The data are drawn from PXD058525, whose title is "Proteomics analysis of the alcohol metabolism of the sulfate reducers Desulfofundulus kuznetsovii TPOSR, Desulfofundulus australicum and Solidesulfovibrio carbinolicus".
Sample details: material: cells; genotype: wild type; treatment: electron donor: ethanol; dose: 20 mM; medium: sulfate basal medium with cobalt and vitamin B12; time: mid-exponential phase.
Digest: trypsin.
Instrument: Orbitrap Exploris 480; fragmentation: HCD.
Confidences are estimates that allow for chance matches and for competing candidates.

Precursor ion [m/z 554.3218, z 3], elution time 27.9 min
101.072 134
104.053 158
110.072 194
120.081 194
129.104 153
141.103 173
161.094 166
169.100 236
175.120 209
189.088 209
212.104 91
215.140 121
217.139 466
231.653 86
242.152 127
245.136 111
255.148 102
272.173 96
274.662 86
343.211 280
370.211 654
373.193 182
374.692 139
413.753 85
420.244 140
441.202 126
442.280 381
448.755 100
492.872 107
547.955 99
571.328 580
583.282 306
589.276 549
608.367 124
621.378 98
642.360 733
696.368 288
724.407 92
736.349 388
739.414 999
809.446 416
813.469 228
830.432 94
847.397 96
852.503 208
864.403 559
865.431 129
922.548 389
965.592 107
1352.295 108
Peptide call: TSSGIHILLPAEVAPR [0.99]
Chemical formula: C74H125N21O22
Calculated monoisotopic mass: 1659.9308 Da
Error: +7.7 ppm
Explained intensity: 54%
Cleavages seen: 12 of 15
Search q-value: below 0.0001
Source protein: Glycerol-3-phosphate dehydrogenase (C3Y92_12695, A0A4P6HLH1)
Annotation: 739.414 y7, 642.360 y6, 370.211 y7++, 571.328 y5, 922.548 b9, 442.280 y4, 583.282 b6, 696.368 b7, 343.211 y3, 169.100 internal PA, 189.088 b2, 175.120 y1, 852.503 y8, 110.072 imm. H, 141.103 internal PA-CO, 161.094 a2, 608.367 y11++, 965.592 y9, 255.148 y2-NH3, 272.173 y2
Another precursor seems to contribute: MIQFPMADR, 2+, precursor 554.77. Ions: 373.193 b3, 589.276 y5, 736.349 y6, 864.403 y7